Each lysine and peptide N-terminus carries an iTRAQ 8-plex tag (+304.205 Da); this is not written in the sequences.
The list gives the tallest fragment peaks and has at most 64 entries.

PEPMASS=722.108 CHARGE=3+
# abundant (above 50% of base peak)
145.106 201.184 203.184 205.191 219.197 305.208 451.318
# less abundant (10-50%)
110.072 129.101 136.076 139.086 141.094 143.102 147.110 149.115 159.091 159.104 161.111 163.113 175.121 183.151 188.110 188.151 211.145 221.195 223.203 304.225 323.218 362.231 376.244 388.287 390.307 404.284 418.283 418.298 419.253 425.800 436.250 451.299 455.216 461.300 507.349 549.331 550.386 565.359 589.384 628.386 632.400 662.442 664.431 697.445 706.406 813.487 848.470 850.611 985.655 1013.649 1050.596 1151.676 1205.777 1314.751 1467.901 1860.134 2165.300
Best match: LKYPLEDFVK
Match probability: 0.99
Formula: C82[13C]21H166N21[15N]3O25 | Calculated mass: 2163.3072 Da | Stretches of unproven order: P4-D7
Fragment annotation:
136.076,immonium Y
390.307,a1
418.298,b1
425.800,b2^2
451.318,y1
550.386,y2
697.445,y3
850.611,b2
985.655,a3
1013.649,b3
1151.676,y7
1205.777,b5-H2O

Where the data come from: The sample was sourced from Felis catus. Recorded for this sample: time: 7 days post-infection. The digest was prepared with trypsin. Data acquired on TripleTOF 5600.